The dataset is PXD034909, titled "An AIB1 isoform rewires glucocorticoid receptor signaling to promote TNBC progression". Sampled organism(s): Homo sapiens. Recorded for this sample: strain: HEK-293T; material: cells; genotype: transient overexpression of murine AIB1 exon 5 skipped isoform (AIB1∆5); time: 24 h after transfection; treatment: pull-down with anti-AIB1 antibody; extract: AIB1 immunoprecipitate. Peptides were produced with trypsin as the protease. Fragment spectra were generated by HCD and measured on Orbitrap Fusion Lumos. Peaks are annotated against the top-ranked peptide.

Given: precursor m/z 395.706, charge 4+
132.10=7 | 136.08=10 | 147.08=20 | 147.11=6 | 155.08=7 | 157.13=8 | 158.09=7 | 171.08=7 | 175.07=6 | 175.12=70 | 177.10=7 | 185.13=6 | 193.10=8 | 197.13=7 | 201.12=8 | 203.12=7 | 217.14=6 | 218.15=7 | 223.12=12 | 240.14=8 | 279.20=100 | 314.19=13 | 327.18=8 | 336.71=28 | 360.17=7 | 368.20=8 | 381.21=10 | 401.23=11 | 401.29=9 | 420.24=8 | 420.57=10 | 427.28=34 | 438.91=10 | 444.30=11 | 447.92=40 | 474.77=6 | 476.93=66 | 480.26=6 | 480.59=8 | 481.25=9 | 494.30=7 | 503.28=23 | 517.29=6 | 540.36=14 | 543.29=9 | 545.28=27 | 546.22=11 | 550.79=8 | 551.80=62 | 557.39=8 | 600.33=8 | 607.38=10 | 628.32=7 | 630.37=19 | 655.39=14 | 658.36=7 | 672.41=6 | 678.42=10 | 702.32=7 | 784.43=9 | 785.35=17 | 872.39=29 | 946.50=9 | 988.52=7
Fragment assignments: a2 = 147.08; internal-PG = 155.08; y1-NH3 = 158.09; b2 = 175.07; y1 = 175.12; y4^2 = 279.20; y2-NH3 = 314.19; y5^2 = 336.71; y9^3 = 368.20; y6^2 = 401.23; y10^3 = 420.24; y10^3+i = 420.57; y3-NH3 = 427.28; y3 = 444.30; y7^2 = 474.77; y8^2 = 503.28; y4-NH3 = 540.36; y9-NH3^2 = 543.29; internal-PGFED = 546.22; y9^2 = 551.80; y4 = 557.39; y5-NH3 = 655.39; y5 = 672.41; y6-NH3 = 784.43; y8-NH3 = 988.52
Potential peptides:
1. SSM[Oxidation]RPGFEDIIRR, high, 99%
Mods: oxidation on M3; Monoisotopic mass: 1578.7937 Da; Explained intensity: 52%; Protein: Nuclear receptor coactivator 3 (NCOA3, Q9Y6Q9); Taxon: Homo sapiens; Observed mass: 1578.795 Da; Order not fixed by the main ion series: I11-R12